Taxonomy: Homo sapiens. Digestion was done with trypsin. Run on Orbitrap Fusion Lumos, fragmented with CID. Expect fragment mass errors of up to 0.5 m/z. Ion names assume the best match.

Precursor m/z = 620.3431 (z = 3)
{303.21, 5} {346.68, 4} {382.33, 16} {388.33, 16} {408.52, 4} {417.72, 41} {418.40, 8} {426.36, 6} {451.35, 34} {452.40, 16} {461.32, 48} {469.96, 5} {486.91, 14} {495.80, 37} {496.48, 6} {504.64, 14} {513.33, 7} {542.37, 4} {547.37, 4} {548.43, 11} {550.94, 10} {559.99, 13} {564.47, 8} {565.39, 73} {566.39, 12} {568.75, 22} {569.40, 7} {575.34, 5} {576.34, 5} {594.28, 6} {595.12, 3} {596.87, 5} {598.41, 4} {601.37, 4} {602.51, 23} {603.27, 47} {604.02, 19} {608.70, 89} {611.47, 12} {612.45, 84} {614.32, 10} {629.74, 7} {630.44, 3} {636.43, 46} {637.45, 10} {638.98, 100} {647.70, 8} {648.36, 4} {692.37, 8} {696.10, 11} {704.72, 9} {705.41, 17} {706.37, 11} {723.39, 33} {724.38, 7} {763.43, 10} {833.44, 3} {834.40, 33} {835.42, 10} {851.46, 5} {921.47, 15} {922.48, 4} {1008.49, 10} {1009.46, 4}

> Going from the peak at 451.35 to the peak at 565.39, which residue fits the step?
Here the gap is 114.04, a match for asparagine (N) with its residue mass of 114.04.

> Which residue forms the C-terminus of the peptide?
K, lysine.

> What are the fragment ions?
y1 at 451.35; y2 at 565.39; y3 at 636.43; y4 at 723.39; y5 at 851.46; y5 2+ at 426.36; y6 2+ at 469.96; y7 2+ at 513.33; b3 at 564.47; b4 at 692.37; b5 at 763.43; b5 2+ at 382.33; b6 at 834.40; b6 2+ at 417.72; b7 at 921.47; b7 2+ at 461.32; b8 at 1008.49; b9 2+ at 568.75; b10 2+ at 612.45; b12 2+ at 704.72; y2-H2O at 547.37; y5-H2O at 833.44; y9-H2O 2+ at 575.34; b8-H2O 2+ at 495.80; b9-H2O 2+ at 559.99; b10-H2O 2+ at 603.27; b11-H2O 2+ at 638.98; prec-H2O 3+ at 614.32; y2 isotope at 566.39; y3 isotope at 637.45; y4 isotope at 724.38; b6 isotope at 835.42; b7 isotope at 922.48; b8 isotope at 1009.46

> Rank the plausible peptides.
1. (tmtpro)-TSAQAASSQSANK(tmtpro) (confident)

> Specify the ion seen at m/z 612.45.
It is b10 2+ at m/z 612.45: the first 10 residues (TSAQAASSQS), charge 2+.

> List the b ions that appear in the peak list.
b3, b4, b5, b6, b7, b8, b9, b10 and b12.